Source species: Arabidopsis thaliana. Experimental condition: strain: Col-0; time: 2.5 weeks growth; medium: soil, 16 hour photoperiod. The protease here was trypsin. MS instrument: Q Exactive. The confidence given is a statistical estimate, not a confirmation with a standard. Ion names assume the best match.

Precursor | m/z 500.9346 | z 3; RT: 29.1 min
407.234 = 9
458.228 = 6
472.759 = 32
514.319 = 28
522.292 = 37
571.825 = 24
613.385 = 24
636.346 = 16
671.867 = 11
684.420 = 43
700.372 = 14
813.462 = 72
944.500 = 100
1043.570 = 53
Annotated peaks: 514.32 = y4, 613.39 = y5, 684.42 = y6, 813.46 = y7, 407.23 = y7 2+, 944.50 = y8, 472.76 = y8 2+, 1043.57 = y9, 522.29 = y9 2+, 571.83 = y10 2+, 636.35 = y11 2+, 671.87 = y12 2+, 700.37 = y13 2+, 458.23 = b5
Peptide: TGAEVVMEAVNKPR [99%]
Formula: C63H109N19O21S
Calculated monoisotopic mass: 1499.7766 Da
Matched intensity: 100%
Observed mass: 1499.782 Da
Order not shown by the fragments: N11-R14